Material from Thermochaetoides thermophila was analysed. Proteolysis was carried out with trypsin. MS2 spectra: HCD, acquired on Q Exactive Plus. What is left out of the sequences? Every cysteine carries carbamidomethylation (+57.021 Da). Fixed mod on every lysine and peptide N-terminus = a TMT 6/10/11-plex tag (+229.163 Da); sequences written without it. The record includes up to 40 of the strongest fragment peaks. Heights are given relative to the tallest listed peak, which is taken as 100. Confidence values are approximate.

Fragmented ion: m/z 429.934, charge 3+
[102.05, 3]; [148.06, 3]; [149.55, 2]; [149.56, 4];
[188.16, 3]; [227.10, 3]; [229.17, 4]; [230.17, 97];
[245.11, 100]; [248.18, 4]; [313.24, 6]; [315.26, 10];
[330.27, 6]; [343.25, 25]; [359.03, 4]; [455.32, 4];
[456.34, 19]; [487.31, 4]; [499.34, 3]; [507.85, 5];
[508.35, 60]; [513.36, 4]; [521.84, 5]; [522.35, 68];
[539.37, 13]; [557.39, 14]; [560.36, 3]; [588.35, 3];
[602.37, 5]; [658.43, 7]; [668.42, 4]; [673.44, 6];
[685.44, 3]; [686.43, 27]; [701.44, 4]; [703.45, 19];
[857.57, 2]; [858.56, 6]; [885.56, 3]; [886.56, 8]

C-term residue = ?
Residue: glutamate (E).

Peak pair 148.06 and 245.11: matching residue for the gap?
Peak-to-peak difference 97.05; matches proline (P), residue mass 97.05.

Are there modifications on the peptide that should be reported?
No modifications to list.

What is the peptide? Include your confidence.
ILTEKPE
How sure: 99%
Competing matches: none

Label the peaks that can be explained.
  148.06 y1 +E
  245.11 y2 +P
  602.37 y3 +K
  343.25 b1 +I
  456.34 b2 +L
  557.39 b3 +T
  686.43 b4 +E
  522.35 b5^2 +K
  227.10 y2-H2O
  539.37 b3-H2O
  668.42 b4-H2O
  315.26 a1
  658.43 a4
  455.32 KP internal
  487.31 EK internal
  588.35 TEK internal
  701.44 LTEK internal
  102.05 immonium E
  230.17 intact tag

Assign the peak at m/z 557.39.
Ion b3 is the peak at m/z 557.39: the first 3 residues (ILT), charge 1+.

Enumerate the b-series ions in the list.
b1, b2, b3, b4 and b5.

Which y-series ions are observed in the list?
y1, y2 and y3.